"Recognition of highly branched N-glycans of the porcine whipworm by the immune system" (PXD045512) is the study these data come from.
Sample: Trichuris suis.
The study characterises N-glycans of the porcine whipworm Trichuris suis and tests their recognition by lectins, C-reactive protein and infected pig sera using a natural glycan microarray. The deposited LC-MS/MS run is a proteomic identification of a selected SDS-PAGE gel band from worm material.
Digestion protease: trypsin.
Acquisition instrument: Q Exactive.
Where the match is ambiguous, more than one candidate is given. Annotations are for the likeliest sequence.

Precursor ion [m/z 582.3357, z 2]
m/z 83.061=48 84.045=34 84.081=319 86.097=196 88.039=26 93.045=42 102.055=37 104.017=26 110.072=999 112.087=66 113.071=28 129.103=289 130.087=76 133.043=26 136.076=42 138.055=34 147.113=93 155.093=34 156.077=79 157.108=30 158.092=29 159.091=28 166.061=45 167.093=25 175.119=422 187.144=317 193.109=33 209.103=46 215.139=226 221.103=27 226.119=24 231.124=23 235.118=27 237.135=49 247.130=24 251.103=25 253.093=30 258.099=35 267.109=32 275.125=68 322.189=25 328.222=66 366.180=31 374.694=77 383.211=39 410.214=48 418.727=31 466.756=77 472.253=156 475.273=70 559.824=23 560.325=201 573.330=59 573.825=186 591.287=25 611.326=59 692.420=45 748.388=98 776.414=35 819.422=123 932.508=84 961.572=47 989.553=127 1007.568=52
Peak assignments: 175.119 -> y1, 472.253 -> y4, 383.211 -> y6++, 418.727 -> y7++, 475.273 -> y8++, 215.139 -> b2, 328.222 -> b3, 692.420 -> b6, 989.553 -> b9, 157.108 -> y1-H2O, 158.092 -> y1-NH3, 611.326 -> y5-NH3, 748.388 -> y6-NH3, 374.694 -> y6-NH3++, 819.422 -> y7-NH3, 410.214 -> y7-NH3++, 932.508 -> y8-NH3, 466.756 -> y8-NH3++, 187.144 -> a2, 573.330 -> p-H2O++, 573.825 -> p-NH3++, 209.103 -> internal AH, 322.189 -> internal IAH, 86.097 -> Imm-L/I, 110.072 -> Imm-H, 112.087 -> Imm-R-NH3
Possible identities:
#1 TIIAHRPAQ(deam)R (98%)
Modifications: deamidation on Q9
Molecular formula: C50H86N18O14
Monoisotopic mass: 1162.6571 Da
Share of listed intensity explained: 63%
Precursor neutral mass: 1162.657 Da